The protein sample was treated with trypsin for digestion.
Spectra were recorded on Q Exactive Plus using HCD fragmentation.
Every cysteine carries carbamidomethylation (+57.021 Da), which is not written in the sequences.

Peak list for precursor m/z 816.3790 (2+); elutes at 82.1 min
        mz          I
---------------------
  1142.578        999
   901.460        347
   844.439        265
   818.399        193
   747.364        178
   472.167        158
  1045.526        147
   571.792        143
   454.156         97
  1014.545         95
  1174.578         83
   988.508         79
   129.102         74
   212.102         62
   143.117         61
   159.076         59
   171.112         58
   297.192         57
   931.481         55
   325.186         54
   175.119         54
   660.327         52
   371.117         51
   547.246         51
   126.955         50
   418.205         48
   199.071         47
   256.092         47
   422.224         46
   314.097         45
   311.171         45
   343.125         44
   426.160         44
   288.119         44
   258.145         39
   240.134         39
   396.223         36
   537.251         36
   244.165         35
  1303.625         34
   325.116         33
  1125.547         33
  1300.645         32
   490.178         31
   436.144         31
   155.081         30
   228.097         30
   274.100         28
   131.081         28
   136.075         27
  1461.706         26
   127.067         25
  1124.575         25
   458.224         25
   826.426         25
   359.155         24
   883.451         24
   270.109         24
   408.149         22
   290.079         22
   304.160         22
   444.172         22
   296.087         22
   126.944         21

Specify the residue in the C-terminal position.
R, arginine.

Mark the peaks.
mz,ion
175.119,y1 +R
304.160,y2 +E
418.205,y3 +N
547.246,y4 +E
660.327,y5 +L
747.364,y6 +S
818.399,y7 +A
931.481,y8 +L
988.508,y9 +G
1045.526,y10 +G
1142.578,y11 +P
571.792,y11^2+
1300.645,y13 +GT
490.178,b5
1124.575,y11-H2O
1125.547,y11-NH3
199.071,b2-H2O
314.097,b3-H2O
371.117,b4-H2O
472.167,b5-H2O
131.081,internal GT-CO
155.081,internal PG
159.076,internal GT
212.102,internal PGG
325.186,internal PGGL
396.223,internal PGGLA

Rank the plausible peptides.
ESDGTPGGLASLENER (confident)
Probably co-isolated: AVSAECLGPPLDSSTK, charge 2, m/z 816.40; its peaks: b2 171.112, b3 258.145, y4 422.224, b5 458.224, y5 537.251, y8 844.439, y9 901.460, y10 1014.545, y11 1174.578, y12 1303.625